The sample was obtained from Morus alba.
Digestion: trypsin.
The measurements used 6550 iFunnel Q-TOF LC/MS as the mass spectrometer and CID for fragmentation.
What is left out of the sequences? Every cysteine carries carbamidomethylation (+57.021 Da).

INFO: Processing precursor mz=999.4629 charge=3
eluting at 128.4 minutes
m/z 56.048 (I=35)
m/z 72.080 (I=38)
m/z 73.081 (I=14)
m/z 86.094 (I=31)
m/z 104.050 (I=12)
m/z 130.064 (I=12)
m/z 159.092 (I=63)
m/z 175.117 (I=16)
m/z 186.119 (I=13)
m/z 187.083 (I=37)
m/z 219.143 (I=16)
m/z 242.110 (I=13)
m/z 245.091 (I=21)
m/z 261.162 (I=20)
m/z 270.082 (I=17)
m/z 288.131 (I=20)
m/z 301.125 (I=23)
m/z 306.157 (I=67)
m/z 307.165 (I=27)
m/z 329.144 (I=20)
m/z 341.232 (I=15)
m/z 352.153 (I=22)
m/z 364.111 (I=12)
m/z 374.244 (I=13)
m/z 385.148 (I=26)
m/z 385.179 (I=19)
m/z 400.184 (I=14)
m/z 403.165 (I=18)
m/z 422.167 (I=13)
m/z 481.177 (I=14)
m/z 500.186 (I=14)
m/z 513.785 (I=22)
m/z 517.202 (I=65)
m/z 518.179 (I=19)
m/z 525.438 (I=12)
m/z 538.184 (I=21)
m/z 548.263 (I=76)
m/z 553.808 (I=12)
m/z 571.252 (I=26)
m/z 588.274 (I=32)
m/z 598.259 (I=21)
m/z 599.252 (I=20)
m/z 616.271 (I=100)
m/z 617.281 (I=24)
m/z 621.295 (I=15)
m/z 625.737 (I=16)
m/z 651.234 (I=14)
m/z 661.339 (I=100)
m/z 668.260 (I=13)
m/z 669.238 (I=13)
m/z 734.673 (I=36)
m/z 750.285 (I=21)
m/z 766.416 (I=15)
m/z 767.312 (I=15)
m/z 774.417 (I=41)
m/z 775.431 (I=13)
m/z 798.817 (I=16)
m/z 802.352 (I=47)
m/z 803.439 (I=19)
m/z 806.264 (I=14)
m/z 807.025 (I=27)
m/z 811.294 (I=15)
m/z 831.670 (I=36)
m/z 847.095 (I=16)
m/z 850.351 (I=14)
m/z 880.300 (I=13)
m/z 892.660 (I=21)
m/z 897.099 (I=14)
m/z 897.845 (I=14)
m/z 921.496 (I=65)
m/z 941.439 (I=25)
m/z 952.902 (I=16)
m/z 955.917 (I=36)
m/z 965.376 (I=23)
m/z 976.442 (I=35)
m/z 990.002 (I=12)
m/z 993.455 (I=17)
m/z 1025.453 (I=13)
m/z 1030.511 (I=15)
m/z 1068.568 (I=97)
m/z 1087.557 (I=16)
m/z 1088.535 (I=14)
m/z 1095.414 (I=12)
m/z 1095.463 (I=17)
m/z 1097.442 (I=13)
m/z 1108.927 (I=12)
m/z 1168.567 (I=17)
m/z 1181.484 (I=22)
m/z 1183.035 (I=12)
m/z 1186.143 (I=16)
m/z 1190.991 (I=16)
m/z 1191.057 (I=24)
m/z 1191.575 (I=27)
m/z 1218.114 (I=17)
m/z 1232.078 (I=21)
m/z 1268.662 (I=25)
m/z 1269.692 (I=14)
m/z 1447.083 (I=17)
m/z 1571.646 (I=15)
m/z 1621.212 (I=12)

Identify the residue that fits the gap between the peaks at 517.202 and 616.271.
The gap equals 99.069 and corresponds to valine (V), which has a residue mass of 99.068.

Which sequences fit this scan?
DTWNVWSEYGNMSSATVFFILNQMR
Assignment confidence: almost certain

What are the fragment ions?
[(661.339, "y5"), (616.271, "b5"), (1068.568, "y8"), (548.263, "y4"), (306.157, "y2"), (517.202, "b4"), (921.496, "y7"), (159.092, "immonium W"), (802.352, "b6"), (774.417, "y6"), (72.080, "immonium V"), (588.274, "a5"), (86.094, "immonium L/I"), (385.148, "b3-H2O"), (1268.662, "y10"), (1191.057, "y20++"), (1181.484, "b9"), (1232.078, "y21-NH3++"), (598.259, "b5-H2O"), (599.252, "b5-NH3"), (288.131, "int. TW"), (403.165, "b3"), (993.455, "parent-H2O+++"), (175.117, "y1"), (500.186, "b4-NH3"), (374.244, "int. FIL"), (104.050, "immonium M")]